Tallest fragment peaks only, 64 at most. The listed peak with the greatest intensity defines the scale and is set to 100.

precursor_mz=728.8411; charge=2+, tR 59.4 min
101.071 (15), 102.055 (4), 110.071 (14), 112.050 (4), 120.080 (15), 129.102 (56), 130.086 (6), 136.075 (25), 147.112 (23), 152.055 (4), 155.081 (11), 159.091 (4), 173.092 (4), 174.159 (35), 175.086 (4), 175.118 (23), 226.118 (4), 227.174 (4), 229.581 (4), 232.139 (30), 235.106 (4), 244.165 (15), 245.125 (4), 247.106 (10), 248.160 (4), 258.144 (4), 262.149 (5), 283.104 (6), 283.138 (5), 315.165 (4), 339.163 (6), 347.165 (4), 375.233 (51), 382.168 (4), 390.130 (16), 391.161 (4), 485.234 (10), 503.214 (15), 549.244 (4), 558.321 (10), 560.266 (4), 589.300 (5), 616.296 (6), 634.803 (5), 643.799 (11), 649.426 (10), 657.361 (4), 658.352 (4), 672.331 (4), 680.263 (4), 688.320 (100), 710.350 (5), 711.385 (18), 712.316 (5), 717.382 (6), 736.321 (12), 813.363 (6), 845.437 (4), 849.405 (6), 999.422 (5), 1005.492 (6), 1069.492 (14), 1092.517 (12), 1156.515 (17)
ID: ATQSGYIM[+15.9949]QGEQK
ID confidence: very high
Competing matches: none in contention
PTMs: oxidation on M8
Explained intensity: 29%
Bond coverage: 7 of 12
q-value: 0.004
Species: Vibrio cholerae
Order not shown by the fragments: A1-T2, G5-Y6, Q9-Q12
Fragment ions: 101.071 immonium Q; 102.055 immonium E; 129.102 y_1-H2O; 130.086 y_1-NH3; 136.075 immonium Y; 147.112 y_1; 155.081 b_2-H2O; 173.092 b_2; 258.144 y_2-NH3; 283.138 b_3-H2O; 589.300 y_5; 672.331 y_6-CH4SO; 736.321 y_6; 849.405 y_7; 1005.492 y_9-CH4SO; 1069.492 y_9; 1156.515 y_10

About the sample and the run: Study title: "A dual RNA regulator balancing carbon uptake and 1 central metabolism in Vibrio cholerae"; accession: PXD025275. Material from Vibrio cholerae O1 biovar El Tor str. N16961 was analysed. Conditions of this sample: material: cell lysate immunoprecipitate; genotype: wild type with SPA-tagged vcdP over-expression plasmid; treatment: anti-FLAG pull-down; medium: LB; time: mid-log phase. Cleaved with trypsin. Instrument and fragmentation method: Q Exactive Plus, HCD.